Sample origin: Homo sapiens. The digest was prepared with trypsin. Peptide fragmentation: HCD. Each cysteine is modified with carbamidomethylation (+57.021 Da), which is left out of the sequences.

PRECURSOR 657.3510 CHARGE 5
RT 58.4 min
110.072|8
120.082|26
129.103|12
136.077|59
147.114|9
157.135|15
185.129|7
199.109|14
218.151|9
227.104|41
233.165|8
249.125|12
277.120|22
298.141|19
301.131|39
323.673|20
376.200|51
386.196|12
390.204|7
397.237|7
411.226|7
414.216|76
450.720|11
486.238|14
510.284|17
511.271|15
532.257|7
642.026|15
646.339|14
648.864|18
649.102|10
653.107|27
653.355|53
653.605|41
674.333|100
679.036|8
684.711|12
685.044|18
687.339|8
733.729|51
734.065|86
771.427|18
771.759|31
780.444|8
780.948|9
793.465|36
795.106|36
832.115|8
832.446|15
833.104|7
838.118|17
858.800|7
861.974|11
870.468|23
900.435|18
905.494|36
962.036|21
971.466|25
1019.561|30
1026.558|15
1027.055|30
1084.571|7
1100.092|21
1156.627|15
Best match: YHLPYPEAIFEISYFKKHPEPFFALAK (very high, 99%)
Modified residues: none | Molecular formula: C164H228N34O38 | Calculated mass: 3281.6954 Da | Precursor error: +7.1 ppm | Intensity explained: 79% | Protein match: NAD-dependent protein deacetylase sirtuin-2 (SIRT2, Q8IXJ6) | Residues: 110-136 | Organism: Homo sapiens | Order taken from the database: Y1-H2, F15-K17, P19-E20, P21-L25
Fragment annotation: H immonium at 110.072 | F immonium at 120.082 | y1-H2O at 129.103 | Y immonium at 136.077 | y1 at 147.114 | int AI-CO at 157.135 | int AI at 185.129 | int PE-CO at 199.109 | y2 at 218.151 | int PE at 227.104 | int FE-CO at 249.125 | int FE at 277.120 | int PEA at 298.141 | b2 at 301.131 | b6++ at 386.196 | int IFE at 390.204 | y7++ at 397.237 | int PEAI at 411.226 | b3 at 414.216 | b7++ at 450.720 | b8++ at 486.238 | y9++ at 510.284 | b4 at 511.271 | a5 at 646.339 | b5 at 674.333 | y17+++ at 684.711 | y17+++ iso1 at 685.044 | int PEAIFE at 687.339 | y18+++ at 733.729 | y18+++ iso1 at 734.065 | y19+++ at 771.427 | y19+++ iso1 at 771.759 | y13++ at 780.444 | y13++ iso1 at 780.948 | y7 at 793.465 | y20+++ at 795.106 | y21+++ at 838.118 | y14++ at 861.974 | y22+++ at 870.468 | b7 at 900.435 | y15++ at 905.494 | y16++ at 962.036 | b8 at 971.466 | y9 at 1019.561 | y17++ at 1026.558 | y17++ iso1 at 1027.055 | y18++ at 1100.092 | y10 at 1156.627